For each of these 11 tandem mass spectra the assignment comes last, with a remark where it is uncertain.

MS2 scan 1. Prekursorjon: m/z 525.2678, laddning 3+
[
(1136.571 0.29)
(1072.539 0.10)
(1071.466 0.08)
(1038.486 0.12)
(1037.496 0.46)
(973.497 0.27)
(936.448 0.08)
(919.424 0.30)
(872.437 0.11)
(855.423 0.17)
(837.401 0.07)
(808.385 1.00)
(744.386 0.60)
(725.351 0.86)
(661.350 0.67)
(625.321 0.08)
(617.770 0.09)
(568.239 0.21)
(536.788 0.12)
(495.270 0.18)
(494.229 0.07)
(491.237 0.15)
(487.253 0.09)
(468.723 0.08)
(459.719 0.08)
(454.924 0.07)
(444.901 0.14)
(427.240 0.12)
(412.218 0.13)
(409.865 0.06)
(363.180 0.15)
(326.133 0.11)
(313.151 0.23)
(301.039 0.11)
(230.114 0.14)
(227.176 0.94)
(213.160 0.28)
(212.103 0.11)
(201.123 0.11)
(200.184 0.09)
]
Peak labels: 491.237 (y3), 725.351 (y5), 363.180 (y5++), 568.239 (y8++), 617.770 (y9++), 227.176 (b2), 427.240 (y3-CH4SO), 661.350 (y5-CH4SO), 808.385 (y6-H3PO4), 936.448 (y7-H3PO4), 468.723 (y7-H3PO4++), 1037.496 (y8-H3PO4), 1071.466 (y8-CH4SO), 1136.571 (y9-H3PO4), 625.321 (y10-H3PO4++), 201.123 (internal VT), 212.103 (internal TQ-H2O), 213.160 (internal IV), 230.114 (internal TQ)
Proposed sequence: ILIVTQT[Phospho]PHYM[Oxidation]R[Label:13C(6)] (likely)
Neutral mass: 1572.782 Da

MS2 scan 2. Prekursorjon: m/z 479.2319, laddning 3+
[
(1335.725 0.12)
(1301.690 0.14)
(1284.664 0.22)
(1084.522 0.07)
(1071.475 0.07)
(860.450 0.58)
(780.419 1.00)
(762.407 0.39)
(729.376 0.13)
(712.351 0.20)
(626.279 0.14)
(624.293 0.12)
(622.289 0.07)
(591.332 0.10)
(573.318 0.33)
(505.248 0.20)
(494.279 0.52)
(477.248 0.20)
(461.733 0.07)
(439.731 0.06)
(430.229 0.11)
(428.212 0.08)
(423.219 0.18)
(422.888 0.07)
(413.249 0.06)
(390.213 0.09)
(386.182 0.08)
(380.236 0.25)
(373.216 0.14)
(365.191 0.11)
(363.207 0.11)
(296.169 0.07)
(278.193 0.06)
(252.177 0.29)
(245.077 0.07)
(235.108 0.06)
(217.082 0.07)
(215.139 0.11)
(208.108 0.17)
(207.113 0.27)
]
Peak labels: 252.177 (y2), 380.236 (y3), 494.279 (y4), 591.332 (b5), 296.169 (b5++), 363.207 (y3-NH3), 477.248 (y4-NH3), 573.318 (b5-H2O), 215.139 (a2)
Proposed sequence: ELK[Label:2H(4)]TDSS[Phospho]PNQAR[Label:13C(6)] (unlikely); alternatively ELK[Label:2H(4)]TDS[Phospho]SPNQAR[Label:13C(6)] (unlikely); alternatively ELK[Label:2H(4)]T[Phospho]DSSPNQAR[Label:13C(6)] (unlikely)
The doubt is over which residue is modified.
Neutral mass: 1434.674 Da

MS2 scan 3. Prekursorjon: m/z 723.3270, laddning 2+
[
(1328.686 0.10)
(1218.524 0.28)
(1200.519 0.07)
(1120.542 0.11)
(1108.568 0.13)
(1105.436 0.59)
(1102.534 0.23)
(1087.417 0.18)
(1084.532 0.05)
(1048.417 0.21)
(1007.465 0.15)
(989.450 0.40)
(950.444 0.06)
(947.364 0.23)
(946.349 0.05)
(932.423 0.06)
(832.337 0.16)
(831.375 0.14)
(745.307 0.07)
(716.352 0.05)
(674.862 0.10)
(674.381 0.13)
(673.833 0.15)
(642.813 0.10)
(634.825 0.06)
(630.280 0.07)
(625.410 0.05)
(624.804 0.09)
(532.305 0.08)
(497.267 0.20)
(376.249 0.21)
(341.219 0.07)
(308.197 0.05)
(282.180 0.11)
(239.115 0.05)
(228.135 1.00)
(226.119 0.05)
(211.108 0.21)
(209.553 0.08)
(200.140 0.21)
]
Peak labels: 376.249 (y3), 630.280 (y5), 745.307 (y6), 832.337 (y7), 947.364 (y8), 1048.417 (y9), 1105.436 (y10), 1218.524 (y11), 228.135 (b2), 341.219 (b3), 532.305 (y5-H3PO4), 950.444 (y9-H3PO4), 1007.465 (y10-H3PO4), 1087.417 (y10-H2O), 1120.542 (y11-H3PO4), 1200.519 (y11-H2O), 211.108 (b2-NH3), 200.140 (a2), 226.119 (internal PQ)
Proposed sequence: LNLGTDSDSS[Phospho]PQK[Label:2H(4)] (likely); alternatively LNLGTDSDS[Phospho]SPQK[Label:2H(4)] (unlikely)
The doubt is over which residue is modified.
Neutral mass: 1444.639 Da

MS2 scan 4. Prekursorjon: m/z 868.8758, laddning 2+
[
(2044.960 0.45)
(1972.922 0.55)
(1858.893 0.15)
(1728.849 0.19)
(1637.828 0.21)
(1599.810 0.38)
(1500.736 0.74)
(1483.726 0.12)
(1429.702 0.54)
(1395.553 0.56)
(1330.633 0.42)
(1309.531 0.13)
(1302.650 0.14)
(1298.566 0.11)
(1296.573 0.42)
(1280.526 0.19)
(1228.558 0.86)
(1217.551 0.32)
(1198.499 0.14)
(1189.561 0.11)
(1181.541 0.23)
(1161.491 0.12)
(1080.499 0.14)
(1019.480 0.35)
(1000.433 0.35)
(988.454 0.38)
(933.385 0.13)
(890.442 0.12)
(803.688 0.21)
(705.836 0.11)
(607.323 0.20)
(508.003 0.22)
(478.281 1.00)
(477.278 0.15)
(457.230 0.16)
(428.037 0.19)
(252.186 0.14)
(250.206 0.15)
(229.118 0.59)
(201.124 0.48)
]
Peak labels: 252.186 (y2), 478.281 (y4), 607.323 (y5), 1280.526 (y10), 1395.553 (y11), 229.118 (b2), 457.230 (b4), 890.442 (y8-H3PO4), 1019.480 (y9-H3PO4), 705.836 (y12-H3PO4++), 933.385 (b8-H3PO4), 1161.491 (b10-H3PO4), 201.124 (a2)
Proposed sequence: DIIDYES[Phospho]DVEPETK[Label:2H(4)] (confident)
Monoisotopic mass: 1735.7379 Da | Mass error: -0.5 ppm | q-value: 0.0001 | Neutral mass: 1735.737 Da

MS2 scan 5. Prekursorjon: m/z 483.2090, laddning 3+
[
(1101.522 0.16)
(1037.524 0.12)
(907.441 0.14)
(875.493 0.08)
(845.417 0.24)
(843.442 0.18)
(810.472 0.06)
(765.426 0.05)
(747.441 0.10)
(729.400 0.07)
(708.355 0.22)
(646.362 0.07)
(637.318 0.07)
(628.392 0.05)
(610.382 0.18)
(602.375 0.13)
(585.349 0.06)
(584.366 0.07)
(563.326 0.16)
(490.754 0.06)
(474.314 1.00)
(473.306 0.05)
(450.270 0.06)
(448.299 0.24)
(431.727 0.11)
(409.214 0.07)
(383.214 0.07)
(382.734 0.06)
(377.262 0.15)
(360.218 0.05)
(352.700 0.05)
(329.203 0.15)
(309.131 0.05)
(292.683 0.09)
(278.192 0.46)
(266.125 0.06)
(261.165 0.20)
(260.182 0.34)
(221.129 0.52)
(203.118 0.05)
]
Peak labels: 278.192 (y2), 377.262 (y3), 448.299 (y4), 563.326 (y5), 260.182 (y2-H2O), 261.165 (y2-NH3), 646.362 (y6-CH4SO), 907.441 (y8-H3PO4), 1101.522 (y10-H3PO4), 221.129 (a2), 309.131 (internal GHN)
Proposed sequence: TFGHNT[Phospho]M[Oxidation]DAVPR[Label:13C(6)] (probable)
Monoisotopic mass: 1446.6058 Da | Mass error: -0.5 ppm | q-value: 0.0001 | Neutral mass: 1446.605 Da

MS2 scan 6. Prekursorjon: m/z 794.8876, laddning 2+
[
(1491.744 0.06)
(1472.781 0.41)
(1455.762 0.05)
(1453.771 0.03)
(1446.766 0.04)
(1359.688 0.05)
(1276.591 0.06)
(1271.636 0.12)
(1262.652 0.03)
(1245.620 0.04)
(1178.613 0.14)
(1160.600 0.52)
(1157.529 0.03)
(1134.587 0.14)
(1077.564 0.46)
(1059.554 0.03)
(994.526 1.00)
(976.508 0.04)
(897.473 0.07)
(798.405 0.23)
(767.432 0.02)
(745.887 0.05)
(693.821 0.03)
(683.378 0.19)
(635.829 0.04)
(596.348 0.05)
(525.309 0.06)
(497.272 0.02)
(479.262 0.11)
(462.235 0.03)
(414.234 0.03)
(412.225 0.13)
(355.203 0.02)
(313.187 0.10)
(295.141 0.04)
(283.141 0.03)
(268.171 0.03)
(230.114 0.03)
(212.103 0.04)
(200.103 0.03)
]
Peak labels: 268.171 (y2), 355.203 (y3), 412.225 (y4), 525.309 (y5), 596.348 (y6), 683.378 (y7), 798.405 (y8), 897.473 (y9), 994.526 (y10), 1276.591 (y12), 313.187 (b3), 414.234 (b4), 976.508 (y10-H2O), 1077.564 (y11-H3PO4), 1157.529 (y11-H2O), 1178.613 (y12-H3PO4), 693.821 (y13-H2O++), 497.272 (b5-H3PO4), 200.103 (internal AQ), 212.103 (internal QT-H2O), 230.114 (internal QT)
Proposed sequence: LAQTT[Phospho]PVDSALGSSR[Label:13C(6)] (confident)
Monoisotopic mass: 1587.7601 Da | Mass error: +0.3 ppm | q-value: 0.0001 | Neutral mass: 1587.761 Da

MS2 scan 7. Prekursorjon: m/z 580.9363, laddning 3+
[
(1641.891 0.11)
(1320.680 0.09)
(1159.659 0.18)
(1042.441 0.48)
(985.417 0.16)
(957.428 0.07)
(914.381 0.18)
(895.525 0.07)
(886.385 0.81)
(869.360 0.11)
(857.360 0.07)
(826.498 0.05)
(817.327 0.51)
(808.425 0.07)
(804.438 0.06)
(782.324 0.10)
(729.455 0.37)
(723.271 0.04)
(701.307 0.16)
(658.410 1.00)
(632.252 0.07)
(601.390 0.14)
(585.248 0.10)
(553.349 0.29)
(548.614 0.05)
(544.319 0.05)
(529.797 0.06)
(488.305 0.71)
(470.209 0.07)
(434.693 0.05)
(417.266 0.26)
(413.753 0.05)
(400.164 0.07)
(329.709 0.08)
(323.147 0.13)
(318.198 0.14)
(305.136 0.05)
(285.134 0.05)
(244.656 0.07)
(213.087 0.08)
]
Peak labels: 318.198 (y2), 417.266 (y3), 488.305 (y4), 244.656 (y4++), 601.390 (y5), 658.410 (y6), 329.709 (y6++), 729.455 (y7), 826.498 (y8), 413.753 (y8++), 323.147 (b3), 470.209 (b4), 585.248 (b5), 895.525 (y9-H3PO4), 529.797 (y10-H3PO4++), 1320.680 (y12-H3PO4), 305.136 (b3-H2O), 817.327 (b7-H3PO4), 914.381 (b8-H3PO4), 985.417 (b9-H3PO4), 1042.441 (b10-H3PO4), 285.134 (internal HF), 400.164 (internal HFD)
Proposed sequence: NAHFDYS[Phospho]PAGLAVHR[Label:13C(6)] (confident)
Monoisotopic mass: 1739.7876 Da | Mass error: -0.3 ppm | Neutral mass: 1739.787 Da

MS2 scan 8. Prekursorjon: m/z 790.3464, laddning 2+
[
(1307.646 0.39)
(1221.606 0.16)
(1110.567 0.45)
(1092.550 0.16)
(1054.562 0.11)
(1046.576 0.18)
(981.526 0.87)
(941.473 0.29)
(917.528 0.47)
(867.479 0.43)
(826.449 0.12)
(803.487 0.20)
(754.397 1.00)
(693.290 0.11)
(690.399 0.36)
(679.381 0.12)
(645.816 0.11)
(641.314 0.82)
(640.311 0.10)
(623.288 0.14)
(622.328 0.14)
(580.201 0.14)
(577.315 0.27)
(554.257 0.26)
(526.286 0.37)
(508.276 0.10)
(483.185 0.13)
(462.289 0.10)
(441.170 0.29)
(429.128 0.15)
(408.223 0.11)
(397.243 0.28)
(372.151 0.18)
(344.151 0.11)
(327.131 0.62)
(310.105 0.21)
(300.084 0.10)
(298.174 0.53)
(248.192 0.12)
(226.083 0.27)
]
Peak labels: 298.174 (y2), 397.243 (y3), 526.286 (y4), 641.314 (y5), 754.397 (y6), 867.479 (y7), 981.526 (y8), 1110.567 (y9), 462.289 (y4-CH4SO), 508.276 (y4-H2O), 577.315 (y5-CH4SO), 690.399 (y6-CH4SO), 803.487 (y7-CH4SO), 917.528 (y8-CH4SO), 1046.576 (y9-CH4SO), 1092.550 (y9-H2O), 1221.606 (y10-NH3), 1307.646 (y11-H3PO4), 372.151 (b4-H3PO4)
Proposed sequence: SSS[Phospho]QENLLDEVM[Oxidation]K[Label:2H(4)] (possible); alternatively SS[Phospho]SQENLLDEVM[Oxidation]K[Label:2H(4)] (unlikely); alternatively S[Phospho]SSQENLLDEVM[Oxidation]K[Label:2H(4)] (unlikely)
The doubt is over which residue is modified.
Neutral mass: 1578.678 Da

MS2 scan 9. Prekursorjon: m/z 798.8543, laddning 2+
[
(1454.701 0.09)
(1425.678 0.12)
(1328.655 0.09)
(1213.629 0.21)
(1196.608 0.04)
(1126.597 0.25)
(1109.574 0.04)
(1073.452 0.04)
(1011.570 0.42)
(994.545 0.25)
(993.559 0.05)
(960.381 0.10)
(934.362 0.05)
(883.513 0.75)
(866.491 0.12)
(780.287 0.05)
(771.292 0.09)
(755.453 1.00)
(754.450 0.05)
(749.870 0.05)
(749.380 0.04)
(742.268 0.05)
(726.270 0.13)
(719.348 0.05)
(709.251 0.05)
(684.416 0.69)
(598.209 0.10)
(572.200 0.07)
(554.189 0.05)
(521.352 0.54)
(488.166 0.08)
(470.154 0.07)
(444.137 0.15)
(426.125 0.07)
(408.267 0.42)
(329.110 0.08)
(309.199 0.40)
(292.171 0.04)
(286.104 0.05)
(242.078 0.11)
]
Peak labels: 309.199 (y2), 408.267 (y3), 521.352 (y4), 684.416 (y5), 755.453 (y6), 883.513 (y7), 1011.570 (y8), 1126.597 (y9), 1213.629 (y10), 1328.655 (y11), 292.171 (y2-NH3), 866.491 (y7-NH3), 994.545 (y8-NH3), 1109.574 (y9-NH3), 1196.608 (y10-NH3), 286.104 (b3-H3PO4), 488.166 (b5-H3PO4), 749.870 (prec-H3PO4++)
Proposed sequence: TS[Phospho]DSDQQAYLVQR[Label:13C(6)] (likely); alternatively T[Phospho]SDSDQQAYLVQR[Label:13C(6)] (unlikely)
The doubt is over which residue is modified.
Neutral mass: 1595.694 Da

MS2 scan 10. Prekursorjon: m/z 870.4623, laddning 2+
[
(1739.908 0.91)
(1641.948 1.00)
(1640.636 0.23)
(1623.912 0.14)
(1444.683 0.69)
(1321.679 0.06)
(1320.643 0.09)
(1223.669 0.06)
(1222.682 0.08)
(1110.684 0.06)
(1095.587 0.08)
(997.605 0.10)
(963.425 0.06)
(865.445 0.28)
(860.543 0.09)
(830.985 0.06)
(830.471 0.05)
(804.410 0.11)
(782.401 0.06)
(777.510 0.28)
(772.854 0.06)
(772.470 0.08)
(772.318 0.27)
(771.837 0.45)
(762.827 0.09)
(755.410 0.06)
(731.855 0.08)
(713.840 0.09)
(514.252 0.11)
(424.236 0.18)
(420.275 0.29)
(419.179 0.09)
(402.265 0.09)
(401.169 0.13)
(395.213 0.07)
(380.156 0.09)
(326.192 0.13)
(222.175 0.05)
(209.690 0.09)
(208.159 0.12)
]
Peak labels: 222.175 (y2), 420.275 (y4), 777.510 (y7), 1095.587 (y9), 419.179 (b4), 782.401 (b7), 963.425 (b8), 1320.643 (b11), 402.265 (y4-H2O), 860.543 (y8-H3PO4), 997.605 (y9-H3PO4), 1110.684 (y10-H3PO4), 401.169 (b4-H2O), 514.252 (b5-H2O), 865.445 (b8-H3PO4), 1222.682 (b11-H3PO4)
Proposed sequence: STETILHT[Phospho]PQK[Label:2H(4)]PTAK[Label:2H(4)] (confident)
Monoisotopic mass: 1738.9106 Da | Mass error: -0.3 ppm | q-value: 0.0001 | Neutral mass: 1738.910 Da

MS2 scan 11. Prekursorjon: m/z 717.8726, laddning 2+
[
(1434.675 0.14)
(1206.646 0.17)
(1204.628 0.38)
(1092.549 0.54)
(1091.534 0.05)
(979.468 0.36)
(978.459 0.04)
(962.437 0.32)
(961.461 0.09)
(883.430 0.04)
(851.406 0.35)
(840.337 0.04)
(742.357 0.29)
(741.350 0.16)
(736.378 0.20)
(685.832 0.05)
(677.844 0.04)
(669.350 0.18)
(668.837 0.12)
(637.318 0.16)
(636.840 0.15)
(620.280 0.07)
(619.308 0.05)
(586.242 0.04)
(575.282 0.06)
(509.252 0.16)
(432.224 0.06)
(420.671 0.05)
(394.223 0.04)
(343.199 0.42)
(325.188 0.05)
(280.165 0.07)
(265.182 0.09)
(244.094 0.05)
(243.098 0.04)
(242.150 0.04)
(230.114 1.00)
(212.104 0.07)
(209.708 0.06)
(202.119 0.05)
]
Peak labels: 265.182 (y2), 394.223 (y3), 509.252 (y4), 736.378 (y6), 851.406 (y7), 979.468 (y8), 1092.549 (y9), 230.114 (b2), 343.199 (b3), 620.280 (y5-NH3), 961.461 (y8-H2O), 962.437 (y8-NH3), 212.104 (b2-H2O), 325.188 (b3-H2O), 202.119 (a2), 242.150 (internal QL), 244.094 (internal QD)
Proposed sequence: TQLLQDVQDENK[Label:2H(4)] (confident)
Monoisotopic mass: 1433.7300 Da | Mass error: +0.5 ppm | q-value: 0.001 | Neutral mass: 1433.731 Da

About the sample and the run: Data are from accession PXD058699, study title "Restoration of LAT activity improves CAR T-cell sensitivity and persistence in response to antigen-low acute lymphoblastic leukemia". The sample was taken from Homo sapiens. Digestion of the proteins employed trypsin. For these measurements the instrument was Q Exactive HF-X. Where isotope peaks gave a fragment's charge, it was converted to its singly charged m/z.